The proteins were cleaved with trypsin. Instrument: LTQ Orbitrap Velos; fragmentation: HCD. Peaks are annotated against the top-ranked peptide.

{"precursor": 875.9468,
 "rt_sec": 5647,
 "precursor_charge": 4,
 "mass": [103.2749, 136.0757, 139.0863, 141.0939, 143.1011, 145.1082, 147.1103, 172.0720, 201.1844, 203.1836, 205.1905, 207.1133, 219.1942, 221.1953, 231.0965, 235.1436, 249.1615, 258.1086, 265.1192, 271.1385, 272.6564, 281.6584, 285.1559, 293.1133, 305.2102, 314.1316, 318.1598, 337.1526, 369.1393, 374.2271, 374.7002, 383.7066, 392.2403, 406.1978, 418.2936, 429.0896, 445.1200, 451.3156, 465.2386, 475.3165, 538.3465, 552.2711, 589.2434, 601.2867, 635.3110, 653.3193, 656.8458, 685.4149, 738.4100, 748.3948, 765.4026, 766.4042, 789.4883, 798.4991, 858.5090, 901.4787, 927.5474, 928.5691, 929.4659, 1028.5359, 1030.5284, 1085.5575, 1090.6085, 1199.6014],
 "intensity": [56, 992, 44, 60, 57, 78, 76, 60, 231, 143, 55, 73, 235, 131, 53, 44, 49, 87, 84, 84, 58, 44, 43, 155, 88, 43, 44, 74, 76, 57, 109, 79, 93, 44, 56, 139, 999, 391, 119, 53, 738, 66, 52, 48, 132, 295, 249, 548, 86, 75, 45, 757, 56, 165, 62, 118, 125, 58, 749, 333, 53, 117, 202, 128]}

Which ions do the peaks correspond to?
Y immonium (136.0757), b4 (766.4042), b5 (929.4659), y2 (538.3465), y3 (685.4149), y1 (451.3156), b6 (1028.5359), b3 (653.3193), y6 (1090.6085), y4 (798.4991), int. YE (293.1133), b3-18 (635.3110), b8 (1199.6014), y5 (927.5474), a5 (901.4787), b7 (1085.5575), b1 (392.2403), tag ion (305.2102), int. EQ (258.1086), a4 (738.4100), int. VGN (271.1385), int. YT (265.1192), b4-18 (748.3948), b2 (552.2711), int. GN (172.0720), int. TE (231.0965), int. IYE (406.1978), int. GNL (285.1559)

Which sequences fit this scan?
1. (+304.21)-SC(+57.02)TLYVGNLSFYTTEEQIYELFSK(+304.21): 99%

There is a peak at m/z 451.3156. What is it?
Peak m/z 451.3156 -> y1: the last residue (K), charge 1+.

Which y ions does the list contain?
y1, y2, y3, y4, y5 and y6.

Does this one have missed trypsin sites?
Missed sites: 0.

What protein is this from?
Nuclear cap-binding protein subunit 2 (Ncbp2, B1WC40, Rattus norvegicus), residues 39 to 62.